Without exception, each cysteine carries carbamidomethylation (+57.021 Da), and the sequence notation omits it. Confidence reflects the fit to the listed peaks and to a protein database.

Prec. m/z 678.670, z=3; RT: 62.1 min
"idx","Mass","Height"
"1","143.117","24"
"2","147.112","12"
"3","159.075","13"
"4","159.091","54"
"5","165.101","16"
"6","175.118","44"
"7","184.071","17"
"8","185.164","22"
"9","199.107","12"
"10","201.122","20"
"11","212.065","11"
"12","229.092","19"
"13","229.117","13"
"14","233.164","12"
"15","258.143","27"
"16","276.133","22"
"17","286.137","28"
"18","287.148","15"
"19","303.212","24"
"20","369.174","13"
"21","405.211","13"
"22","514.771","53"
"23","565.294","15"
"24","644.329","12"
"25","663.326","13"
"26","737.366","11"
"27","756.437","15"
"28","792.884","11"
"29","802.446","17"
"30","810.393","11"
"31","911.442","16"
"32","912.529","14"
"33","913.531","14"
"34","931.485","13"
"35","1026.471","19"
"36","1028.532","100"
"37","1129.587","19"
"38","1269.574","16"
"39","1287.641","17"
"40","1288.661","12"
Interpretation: N(deam)GLFQWSATPEEQLEKR
Chance of being right: 95%
PTMs: deamidation on N1; Theoretical neutral mass: 2032.9854 Da; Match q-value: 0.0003; Protein: Protein fucoxanthin chlorophyll protein (Lhcf12, B7GCA2); Species: Phaeodactylum tricornutum; Order not shown by the fragments: N1-L3, F4-Q5, S7-A8, E12-E15
Ions assigned:
159.075  internal SA
159.091  imm W
175.118  y(1)
199.107  internal TP
258.143  a(3)
276.133  internal FQ
286.137  b(3)
303.212  y(2)
514.771  y(8)^2
565.294  y(9)^2
644.329  y(11)^2
737.366  y(12)^2
792.884  y(13)-NH3^2
802.446  y(6)
931.485  y(7)
1028.532  y(8)
1129.587  y(9)
1287.641  y(11)

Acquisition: The sample comes from Phaeodactylum tricornutum. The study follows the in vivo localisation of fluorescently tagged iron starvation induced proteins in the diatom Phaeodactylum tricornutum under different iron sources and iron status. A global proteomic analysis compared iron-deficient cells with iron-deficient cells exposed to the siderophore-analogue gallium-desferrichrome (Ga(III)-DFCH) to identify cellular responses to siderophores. Sample details: material: cells. Digest: trypsin. The data come from Q Exactive Plus.